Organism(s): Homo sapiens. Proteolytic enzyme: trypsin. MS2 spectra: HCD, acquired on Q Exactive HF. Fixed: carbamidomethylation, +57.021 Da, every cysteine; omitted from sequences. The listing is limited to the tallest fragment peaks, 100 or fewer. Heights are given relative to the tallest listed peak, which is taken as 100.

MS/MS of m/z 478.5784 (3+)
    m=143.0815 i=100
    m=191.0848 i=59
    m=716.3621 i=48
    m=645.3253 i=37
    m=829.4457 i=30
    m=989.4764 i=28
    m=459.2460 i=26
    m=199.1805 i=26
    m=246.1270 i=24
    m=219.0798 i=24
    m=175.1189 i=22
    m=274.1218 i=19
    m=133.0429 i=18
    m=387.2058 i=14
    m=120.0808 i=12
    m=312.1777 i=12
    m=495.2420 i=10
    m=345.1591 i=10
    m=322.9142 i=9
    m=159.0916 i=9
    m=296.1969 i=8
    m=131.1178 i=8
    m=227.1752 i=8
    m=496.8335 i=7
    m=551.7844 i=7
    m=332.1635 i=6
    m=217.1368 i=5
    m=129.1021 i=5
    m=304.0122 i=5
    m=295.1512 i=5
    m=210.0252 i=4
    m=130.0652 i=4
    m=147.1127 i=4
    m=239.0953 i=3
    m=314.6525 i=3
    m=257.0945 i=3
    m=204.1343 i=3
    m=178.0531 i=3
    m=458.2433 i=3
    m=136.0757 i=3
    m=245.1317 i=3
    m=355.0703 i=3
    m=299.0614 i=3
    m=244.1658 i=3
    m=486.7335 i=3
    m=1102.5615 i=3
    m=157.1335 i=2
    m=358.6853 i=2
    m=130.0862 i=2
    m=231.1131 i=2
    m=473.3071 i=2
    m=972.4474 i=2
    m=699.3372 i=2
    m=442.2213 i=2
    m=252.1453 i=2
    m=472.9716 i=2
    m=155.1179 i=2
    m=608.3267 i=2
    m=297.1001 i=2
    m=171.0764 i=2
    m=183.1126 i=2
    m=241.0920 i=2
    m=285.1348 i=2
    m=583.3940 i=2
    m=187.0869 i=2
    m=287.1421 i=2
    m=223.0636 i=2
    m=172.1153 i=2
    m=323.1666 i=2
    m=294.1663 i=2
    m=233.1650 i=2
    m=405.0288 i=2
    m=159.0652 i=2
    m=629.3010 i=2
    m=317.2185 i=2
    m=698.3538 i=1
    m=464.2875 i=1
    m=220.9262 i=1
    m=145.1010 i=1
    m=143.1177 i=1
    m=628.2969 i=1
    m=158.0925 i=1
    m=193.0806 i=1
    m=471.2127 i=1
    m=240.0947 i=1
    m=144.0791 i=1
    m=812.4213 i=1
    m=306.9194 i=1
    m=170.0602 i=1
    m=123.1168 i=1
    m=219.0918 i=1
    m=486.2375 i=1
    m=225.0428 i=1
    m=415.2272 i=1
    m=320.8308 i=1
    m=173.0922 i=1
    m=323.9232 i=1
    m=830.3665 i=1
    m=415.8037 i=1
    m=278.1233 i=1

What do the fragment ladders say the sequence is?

Neutral mass 1432.713 Da (precursor m/z 478.5784, 3+).

y series, read from the C-terminus, beginning at water plus a proton (19.018):
y1 175.1189: +156.1011 = R
y2 312.1777: +137.0588 = H
y3 459.2460: +147.0683 = F
y4 645.3253: +186.0793 = W
y5 716.3621: +71.0368 = A
y6 829.4457: +113.0836 = L/I
y7 989.4764: +160.0307 = C(+57.02)
y8 1102.5615: +113.0851 = L/I
How far from the last y ion to MH+? 331.16 = a gap, left open

b-ion ladder, read starting at the N-terminus, from a single proton (1.007):
b2 219.0798: +218.0725 = possibly A + M(+15.99), or M + S
b3 332.1635: +113.0837 = L/I

These singly charged ions give only part of the sequence: [gap 218.0725]LLCLAWFHR. Each L may be isoleucine.

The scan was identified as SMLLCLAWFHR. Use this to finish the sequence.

The gap of 218.0725 is SM, calculated 218.073.
Whole peptide: calculated 1432.711 Da, measured 1432.713.

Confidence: 0.99
Labelled peaks:
120.0808: immonium F
133.0429: immonium C(cam)
158.0925: y1-NH3
159.0916: immonium W
175.1189: y1
191.0848: a2
199.1805: internal-LL-CO
217.1368: internal-ML-CO
219.0798: b2
227.1752: internal-LL
245.1317: internal-ML
246.1270: internal-LC-CO
274.1218: internal-LC
285.1348: internal-FH
294.1663: y2-H2O
295.1512: y2-NH3
312.1777: y2
314.6525: y4-NH3++
323.1666: y4++
332.1635: b3
345.1591: internal-CLA
358.6853: y5++
387.2058: internal-LLC
415.2272: y6++
442.2213: y3-NH3
458.2433: internal-LCLA
459.2460: y3
471.2127: internal-WFH
486.7335: y7-NH3++
495.2420: y7++
551.7844: y8++
608.3267: y9++
628.2969: y4-NH3
645.3253: y4
699.3372: y5-NH3
716.3621: y5
812.4213: y6-NH3
829.4457: y6
972.4474: y7-NH3
989.4764: y7
1102.5615: y8